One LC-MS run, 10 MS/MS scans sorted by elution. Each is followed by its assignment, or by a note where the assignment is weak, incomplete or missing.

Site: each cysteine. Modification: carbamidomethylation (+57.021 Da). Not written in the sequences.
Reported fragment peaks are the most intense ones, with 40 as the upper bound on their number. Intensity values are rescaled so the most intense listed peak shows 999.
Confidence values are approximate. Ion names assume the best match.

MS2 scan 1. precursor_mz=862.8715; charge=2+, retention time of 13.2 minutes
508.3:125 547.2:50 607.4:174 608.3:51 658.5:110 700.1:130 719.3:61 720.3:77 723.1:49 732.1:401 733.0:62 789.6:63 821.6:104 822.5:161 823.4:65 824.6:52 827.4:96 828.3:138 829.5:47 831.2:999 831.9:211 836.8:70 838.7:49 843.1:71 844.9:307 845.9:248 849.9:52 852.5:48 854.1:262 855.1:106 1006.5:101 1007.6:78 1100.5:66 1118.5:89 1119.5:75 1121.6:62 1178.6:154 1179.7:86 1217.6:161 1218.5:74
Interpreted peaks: {"508.3": "y4", "607.4": "y5", "720.3": "y6", "821.6": "y7", "1006.5": "y9", "1121.6": "y10", "1178.6": "y11", "658.5": "y12^2+", "732.1": "y13^2+", "547.2": "b4", "719.3": "b6", "1118.5": "b10", "1217.6": "b11", "1100.5": "b10-H2O", "854.1": "prec-H2O^2+", "608.3": "y5 iso1", "1007.6": "y9 iso1", "1119.5": "b10 iso1", "1179.7": "y11 iso1", "1218.5": "b11 iso1"}
Potential peptides:
1) FN(deam)M(ox)HGDANTIVCNSK [98%]

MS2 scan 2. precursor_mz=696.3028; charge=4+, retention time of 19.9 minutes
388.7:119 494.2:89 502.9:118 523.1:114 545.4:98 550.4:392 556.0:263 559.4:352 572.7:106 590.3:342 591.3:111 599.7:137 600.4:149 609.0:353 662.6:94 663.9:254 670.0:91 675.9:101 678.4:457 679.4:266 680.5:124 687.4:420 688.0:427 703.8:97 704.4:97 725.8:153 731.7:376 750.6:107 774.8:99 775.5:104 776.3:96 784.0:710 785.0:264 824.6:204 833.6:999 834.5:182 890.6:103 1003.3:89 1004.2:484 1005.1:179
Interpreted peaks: {"590.3": "y5", "388.7": "y6^2+", "703.8": "y13^2+", "784.0": "y14^2+", "523.1": "y14^3+", "833.6": "y15^2+", "556.0": "y15^3+", "502.9": "b9^2+", "559.4": "b10^2+", "609.0": "b11^2+", "1004.2": "b19^2+", "731.7": "b20^3+", "591.3": "y5 iso1"}
Potential peptides:
1) FNM(ox)HGDANTIVCN(deam)SKDGGAWGTEQR [70%]

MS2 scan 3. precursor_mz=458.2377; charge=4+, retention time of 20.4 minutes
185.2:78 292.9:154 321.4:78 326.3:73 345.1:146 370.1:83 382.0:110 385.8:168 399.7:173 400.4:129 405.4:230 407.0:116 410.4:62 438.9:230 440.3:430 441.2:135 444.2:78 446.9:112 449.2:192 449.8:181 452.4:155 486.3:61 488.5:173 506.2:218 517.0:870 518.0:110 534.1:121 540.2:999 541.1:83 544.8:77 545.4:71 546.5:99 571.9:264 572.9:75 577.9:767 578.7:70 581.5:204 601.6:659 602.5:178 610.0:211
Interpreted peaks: {"438.9": "y7^2+", "488.5": "y8^2+", "517.0": "y9^2+", "345.1": "y9^3+", "581.5": "y10^2+", "610.0": "y11^2+", "540.2": "y14^3+", "577.9": "y15^3+", "399.7": "b7^2+", "546.5": "b10^2+", "185.2": "a2"}
Potential peptides:
1) VLHS(fo)FGEGVHHLDNLK [80%]

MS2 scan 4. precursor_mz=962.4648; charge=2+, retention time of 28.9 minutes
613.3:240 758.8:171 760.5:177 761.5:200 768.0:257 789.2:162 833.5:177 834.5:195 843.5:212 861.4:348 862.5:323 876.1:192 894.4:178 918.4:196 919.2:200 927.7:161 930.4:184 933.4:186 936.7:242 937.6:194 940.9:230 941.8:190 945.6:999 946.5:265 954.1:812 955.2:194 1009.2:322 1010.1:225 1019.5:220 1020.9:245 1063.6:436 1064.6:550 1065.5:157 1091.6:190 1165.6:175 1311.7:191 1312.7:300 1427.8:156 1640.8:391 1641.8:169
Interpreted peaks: {"1063.6": "y9", "1311.7": "y11", "613.3": "b5", "760.5": "b6", "861.4": "b7", "843.5": "b7-H2O", "833.5": "a7", "930.4": "a8"}
Potential peptides:
1) HFGK(fo)DFTPELQASYQK [40%]

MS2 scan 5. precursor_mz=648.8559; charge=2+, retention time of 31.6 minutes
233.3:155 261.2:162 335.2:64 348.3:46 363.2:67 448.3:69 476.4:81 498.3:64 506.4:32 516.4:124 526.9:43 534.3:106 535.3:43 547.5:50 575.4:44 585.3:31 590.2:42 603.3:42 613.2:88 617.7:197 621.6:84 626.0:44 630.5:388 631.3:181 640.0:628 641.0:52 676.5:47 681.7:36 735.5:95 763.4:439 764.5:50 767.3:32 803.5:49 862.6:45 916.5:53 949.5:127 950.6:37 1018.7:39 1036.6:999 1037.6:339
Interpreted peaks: {"363.2": "y3", "476.4": "y4", "575.4": "y5", "676.5": "y6", "763.4": "y7", "862.6": "y8", "949.5": "y9", "1036.6": "y10", "261.2": "b2", "348.3": "b3", "534.3": "b5", "516.4": "b5-H2O", "603.3": "b6-H2O", "803.5": "b8-H2O", "916.5": "b9-H2O", "233.3": "a2", "506.4": "a5", "640.0": "prec-H2O^2+", "535.3": "b5 iso1", "764.5": "y7 iso1", "950.6": "y9 iso1", "1037.6": "y10 iso1"}
Potential peptides:
1) FLSSVSTVLTS(fo)K [45%]
2) FLSSVSTVLT(fo)SK [35%]
3) FLSSVST(fo)VLTSK [5%]
Localization is not certain.

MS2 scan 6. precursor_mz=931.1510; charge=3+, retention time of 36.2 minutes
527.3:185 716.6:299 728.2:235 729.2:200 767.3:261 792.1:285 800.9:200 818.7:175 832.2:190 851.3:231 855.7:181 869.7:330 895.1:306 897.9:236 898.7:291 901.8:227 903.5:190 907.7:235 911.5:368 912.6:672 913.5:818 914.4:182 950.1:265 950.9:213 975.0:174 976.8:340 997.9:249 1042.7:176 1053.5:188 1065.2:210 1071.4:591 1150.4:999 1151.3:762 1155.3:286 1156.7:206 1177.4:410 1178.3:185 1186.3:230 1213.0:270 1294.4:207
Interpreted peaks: {"1053.5": "y10", "527.3": "y10^2+", "912.6": "y18^2+", "800.9": "b18^2+", "869.7": "b19^2+", "897.9": "b20^2+", "997.9": "b22^2+", "1071.4": "b23^2+", "1177.4": "b25^2+", "1213.0": "b26^2+", "1294.4": "b27^2+", "903.5": "y18-H2O^2+", "792.1": "y15^2+ or b18-H2O^2+"}
Potential peptides:
1) RLGALSGAGALGLATYGAHGAQFPDAYGK with an M+1 precursor [80%]

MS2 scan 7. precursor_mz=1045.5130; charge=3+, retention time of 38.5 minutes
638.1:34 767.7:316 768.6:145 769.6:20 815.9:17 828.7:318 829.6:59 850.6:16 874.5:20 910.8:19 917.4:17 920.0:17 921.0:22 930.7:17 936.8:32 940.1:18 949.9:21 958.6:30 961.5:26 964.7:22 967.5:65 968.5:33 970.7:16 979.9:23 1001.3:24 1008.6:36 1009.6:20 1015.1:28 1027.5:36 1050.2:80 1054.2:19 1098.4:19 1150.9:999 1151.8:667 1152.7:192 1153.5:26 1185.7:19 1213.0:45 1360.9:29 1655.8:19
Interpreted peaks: none made
Potential peptides: no peptide assigned

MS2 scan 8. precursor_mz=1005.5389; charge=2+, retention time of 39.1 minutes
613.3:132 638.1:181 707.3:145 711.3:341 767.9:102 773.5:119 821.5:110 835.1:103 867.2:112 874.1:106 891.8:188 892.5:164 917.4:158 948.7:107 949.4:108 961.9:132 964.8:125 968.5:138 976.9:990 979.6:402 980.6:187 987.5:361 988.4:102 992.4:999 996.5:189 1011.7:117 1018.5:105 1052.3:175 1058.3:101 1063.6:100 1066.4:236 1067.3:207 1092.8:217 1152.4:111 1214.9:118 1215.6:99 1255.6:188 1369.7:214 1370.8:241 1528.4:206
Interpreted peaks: {"707.3": "y6", "821.5": "y7", "892.5": "y8", "979.6": "y9", "1092.8": "y10", "1255.6": "y11", "1369.7": "y12", "835.1": "y15^2+", "891.8": "y16^2+", "948.7": "y17^2+", "917.4": "b8", "980.6": "y9 iso1"}
Potential peptides:
1) LNLEAVNYLSANGDFKIK with an M+1 precursor [99%]

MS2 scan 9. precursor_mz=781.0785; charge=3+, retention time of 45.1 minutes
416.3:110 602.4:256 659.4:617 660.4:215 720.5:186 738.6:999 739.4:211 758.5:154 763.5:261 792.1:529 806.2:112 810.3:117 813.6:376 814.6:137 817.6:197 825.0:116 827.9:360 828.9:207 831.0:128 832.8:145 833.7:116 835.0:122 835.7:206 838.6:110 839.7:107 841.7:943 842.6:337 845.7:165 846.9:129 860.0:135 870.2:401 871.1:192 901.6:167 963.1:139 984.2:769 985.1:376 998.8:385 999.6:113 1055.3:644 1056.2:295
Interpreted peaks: none made
Potential peptides: none found

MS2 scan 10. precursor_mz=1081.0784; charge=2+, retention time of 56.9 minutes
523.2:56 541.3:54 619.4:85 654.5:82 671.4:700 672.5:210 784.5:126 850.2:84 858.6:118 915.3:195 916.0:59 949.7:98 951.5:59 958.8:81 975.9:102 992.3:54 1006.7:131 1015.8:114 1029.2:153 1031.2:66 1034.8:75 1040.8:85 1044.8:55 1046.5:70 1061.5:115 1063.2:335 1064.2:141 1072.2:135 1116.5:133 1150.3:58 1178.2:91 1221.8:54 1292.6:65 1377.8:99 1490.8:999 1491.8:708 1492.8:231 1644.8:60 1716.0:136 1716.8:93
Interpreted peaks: {"671.4": "y7", "784.5": "y8", "1491.8": "y15", "1377.8": "b14", "1490.8": "b15", "1644.8": "b17", "1716.0": "b18", "858.6": "b18^2+", "915.3": "b19^2+", "958.8": "b20^2+", "1015.8": "b21^2+", "949.7": "b20-H2O^2+", "1072.2": "prec-H2O^2+", "672.5": "y7 iso1", "1492.8": "y15 iso1", "1716.8": "b18 iso1"}
Potential peptides:
1) VGDALTLAVGHLDDLPGALSNL [90%]

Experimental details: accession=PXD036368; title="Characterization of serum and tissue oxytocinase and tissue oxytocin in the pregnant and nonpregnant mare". Sample: Equus caballus. The study characterizes oxytocinase (LNPEP) and oxytocin (OXT) in mares across reproductive states and tissues. For LC-MS/MS, SDS-PAGE gel bands at the expected molecular weights of LNPEP (about 115-150 kDa) and OXT (about 10-17 kDa) were excised from equine tissue extracts to confirm protein identity. Proteolysis: trypsin. Spectra from Orbitrap Fusion. Low-resolution MS/MS; allow 0.5 m/z on fragment masses.